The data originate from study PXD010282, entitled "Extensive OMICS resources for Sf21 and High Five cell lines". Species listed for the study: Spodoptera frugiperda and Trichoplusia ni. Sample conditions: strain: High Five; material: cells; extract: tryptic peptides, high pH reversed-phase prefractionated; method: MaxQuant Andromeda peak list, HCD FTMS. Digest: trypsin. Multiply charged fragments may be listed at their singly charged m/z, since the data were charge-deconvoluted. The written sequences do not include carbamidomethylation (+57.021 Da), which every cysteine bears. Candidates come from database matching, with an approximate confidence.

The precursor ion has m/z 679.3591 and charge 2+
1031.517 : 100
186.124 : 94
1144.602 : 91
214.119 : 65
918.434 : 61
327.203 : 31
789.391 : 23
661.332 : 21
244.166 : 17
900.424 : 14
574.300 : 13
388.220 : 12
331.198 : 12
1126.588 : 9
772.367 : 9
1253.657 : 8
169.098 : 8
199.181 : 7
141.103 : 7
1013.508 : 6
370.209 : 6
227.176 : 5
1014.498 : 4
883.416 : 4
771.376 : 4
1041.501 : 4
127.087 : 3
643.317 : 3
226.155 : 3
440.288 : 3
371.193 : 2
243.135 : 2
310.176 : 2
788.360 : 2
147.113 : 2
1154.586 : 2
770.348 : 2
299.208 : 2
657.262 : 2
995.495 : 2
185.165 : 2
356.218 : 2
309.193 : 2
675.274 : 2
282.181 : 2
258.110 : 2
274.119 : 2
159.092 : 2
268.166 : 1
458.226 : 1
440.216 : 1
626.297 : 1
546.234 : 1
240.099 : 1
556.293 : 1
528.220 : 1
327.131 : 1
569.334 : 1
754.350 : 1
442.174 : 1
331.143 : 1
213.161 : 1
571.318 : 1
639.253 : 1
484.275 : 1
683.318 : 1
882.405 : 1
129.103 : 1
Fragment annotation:
- 147.113: y1 +K
- 244.166: y2 +P
- 331.198: y3 +S
- 388.220: y4 +G
- 574.300: y5 +W
- 661.332: y6 +S
- 789.391: y7 +Q
- 918.434: y8 +E
- 1031.517: y9 +L
- 1144.602: y10 +I
- 214.119: b2 +NV
- 327.203: b3 +I
- 440.288: b4 +L
- 569.334: b5 +E
- 129.103: y1-H2O
- 226.155: y2-H2O
- 370.209: y4-H2O
- 371.193: y4-NH3
- 556.293: y5-H2O
- 643.317: y6-H2O
- 771.376: y7-H2O
- 772.367: y7-NH3
- 900.424: y8-H2O
- 1013.508: y9-H2O
- 1014.498: y9-NH3
- 1126.588: y10-H2O
- 309.193: b3-H2O
- 310.176: b3-NH3
- 186.124: a2
- 299.208: a3
- 185.165: int(VI-CO)
- 199.181: int(IL-CO)
- 213.161: int(VI)
- 227.176: int(IL)
- 240.099: int(EQ-H2O)
- 243.135: int(LE)
- 258.110: int(EQ)
- 274.119: int(SW)
- 331.143: int(SWG)
- 356.218: int(ILE)
- 458.226: int(LEQS)
- 484.275: int(ILEQ)
- 159.092: Imm-W
Peptide candidates:
* NVILEQSWGSPK (prob. 99%)
PTMs: none | Molecular formula: C61H96N16O19 | Theoretical neutral mass: 1356.7038 Da | Explained intensity: 91% | Neutral mass: 1356.704 Da | Stretches of unproven order: N1-V2